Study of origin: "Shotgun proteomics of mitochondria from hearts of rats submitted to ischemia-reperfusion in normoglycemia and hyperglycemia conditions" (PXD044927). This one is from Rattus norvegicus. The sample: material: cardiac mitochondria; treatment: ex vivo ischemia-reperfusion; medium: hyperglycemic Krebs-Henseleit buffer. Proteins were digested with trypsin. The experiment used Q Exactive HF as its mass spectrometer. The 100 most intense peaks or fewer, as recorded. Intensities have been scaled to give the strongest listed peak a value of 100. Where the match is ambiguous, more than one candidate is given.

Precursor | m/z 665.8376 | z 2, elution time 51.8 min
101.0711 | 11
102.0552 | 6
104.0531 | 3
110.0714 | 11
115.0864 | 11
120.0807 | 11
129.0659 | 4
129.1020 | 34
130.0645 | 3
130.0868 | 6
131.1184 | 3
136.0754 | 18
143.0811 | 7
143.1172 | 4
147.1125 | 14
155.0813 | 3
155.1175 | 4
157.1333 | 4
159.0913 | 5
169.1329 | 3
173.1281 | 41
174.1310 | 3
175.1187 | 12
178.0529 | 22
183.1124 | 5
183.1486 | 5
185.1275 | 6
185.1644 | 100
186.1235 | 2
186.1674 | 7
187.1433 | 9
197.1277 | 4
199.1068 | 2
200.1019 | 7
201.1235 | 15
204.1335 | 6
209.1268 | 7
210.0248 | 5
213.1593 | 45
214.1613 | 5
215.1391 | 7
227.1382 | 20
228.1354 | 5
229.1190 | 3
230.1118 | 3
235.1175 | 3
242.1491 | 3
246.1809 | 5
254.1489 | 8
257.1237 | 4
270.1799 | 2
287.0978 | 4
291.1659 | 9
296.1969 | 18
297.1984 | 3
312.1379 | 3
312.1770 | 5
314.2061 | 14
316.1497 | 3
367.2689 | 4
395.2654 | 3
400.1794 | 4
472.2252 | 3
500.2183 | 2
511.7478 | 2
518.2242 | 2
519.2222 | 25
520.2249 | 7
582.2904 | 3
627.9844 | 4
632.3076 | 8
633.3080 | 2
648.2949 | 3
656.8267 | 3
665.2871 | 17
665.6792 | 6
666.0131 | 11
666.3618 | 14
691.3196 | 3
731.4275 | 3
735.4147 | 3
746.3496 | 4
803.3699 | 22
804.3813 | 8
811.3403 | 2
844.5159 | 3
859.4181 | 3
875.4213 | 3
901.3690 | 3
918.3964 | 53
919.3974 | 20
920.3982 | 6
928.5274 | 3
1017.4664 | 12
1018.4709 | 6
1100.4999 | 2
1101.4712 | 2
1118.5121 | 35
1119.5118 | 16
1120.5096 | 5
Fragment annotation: y1-H2O (129.10); y1-NH3 (130.09); y1 (147.11); int TV-CO (173.13); int TV-CO iso1 (174.13); int TV-H2O (183.11); a2 (185.16); y2-H2O (186.12); a2 iso1 (186.17); int IT-CO (187.14); int IT-H2O (197.13); int TV (201.12); y2 (204.13); b2 (213.16); b2 iso1 (214.16); int IT (215.14); int NI (228.14); int DGN (287.10); y3 (291.17); b3-H2O (296.20); b3-H2O iso1 (297.20); b3 (314.21); int TVD (316.15); b4-H2O (395.27); int DGNI (400.18); y4 (519.22); y4 iso1 (520.22); y5 (632.31); y5 iso1 (633.31); parent-H2O++ (656.83); y6 (746.35); y7 (803.37); y8-NH3 (901.37); y8 (918.40); y8 iso1 (919.40); y8 iso2 (920.40); y9 (1017.47); y9 iso1 (1018.47); y10-H2O (1100.50); y10 (1118.51); y10 iso1 (1119.51); y10 iso2 (1120.51)
Likeliest peptide: VITVDGNIC[+125.0477]SGK
Estimated probability: 99%
PTMs: N-ethylmaleimide on C9
Elemental formula: C56H95N15O20S
Calculated monoisotopic mass: 1329.6599 Da
Precursor error: +0.6 ppm
Share of listed intensity explained: 64%
Bonds covered: 10 of 11
Precursor neutral mass: 1329.661 Da